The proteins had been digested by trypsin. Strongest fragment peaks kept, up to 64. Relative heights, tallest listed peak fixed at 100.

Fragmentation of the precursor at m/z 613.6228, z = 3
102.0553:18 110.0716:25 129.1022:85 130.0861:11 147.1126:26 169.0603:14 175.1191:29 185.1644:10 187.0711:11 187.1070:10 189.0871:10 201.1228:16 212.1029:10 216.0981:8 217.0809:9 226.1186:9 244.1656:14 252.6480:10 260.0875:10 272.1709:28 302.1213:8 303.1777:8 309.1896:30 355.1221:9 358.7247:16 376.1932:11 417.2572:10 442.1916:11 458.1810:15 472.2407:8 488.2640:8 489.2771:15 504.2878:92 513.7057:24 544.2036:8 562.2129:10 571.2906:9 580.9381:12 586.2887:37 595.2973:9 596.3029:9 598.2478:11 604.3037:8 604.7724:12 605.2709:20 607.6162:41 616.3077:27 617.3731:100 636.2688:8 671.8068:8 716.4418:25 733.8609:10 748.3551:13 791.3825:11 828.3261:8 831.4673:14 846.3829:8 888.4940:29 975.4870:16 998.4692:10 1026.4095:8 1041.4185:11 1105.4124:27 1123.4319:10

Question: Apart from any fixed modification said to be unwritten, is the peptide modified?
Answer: Yes, it is modified: oxidation on M7.

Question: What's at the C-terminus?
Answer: K, that is, lysine.

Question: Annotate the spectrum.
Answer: 147.11 = y1 +K, 417.26 = y3 +NR, 504.29 = y4 +S, 252.65 = y4 2+, 617.37 = y5 +L, 309.19 = y5 2+, 716.44 = y6 +V, 358.72 = y6 2+, 831.47 = y7 +D, 888.49 = y8 +G, 488.26 = y9 2+ +S, 733.86 = y13 2+, 791.38 = y14 2+ +D, 187.07 = b2 +EG, 562.21 = b11 2+, 129.10 = y1-H2O, 130.09 = y1-NH3, 169.06 = b2-H2O, 355.12 = b4-H2O, 598.25 = b6-H2O, 1105.41 = b11-H2O, 102.06 = a1, 607.62 = precursor-H2O 3+, 189.09 = internal TS, 201.12 = internal LS, 260.09 = internal SGD

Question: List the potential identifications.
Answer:
1. EGADDKM[+15.9949]TSGDVLSNRK (confidence 0.99)

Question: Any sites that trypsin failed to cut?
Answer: 2 missed: after K6 and R16.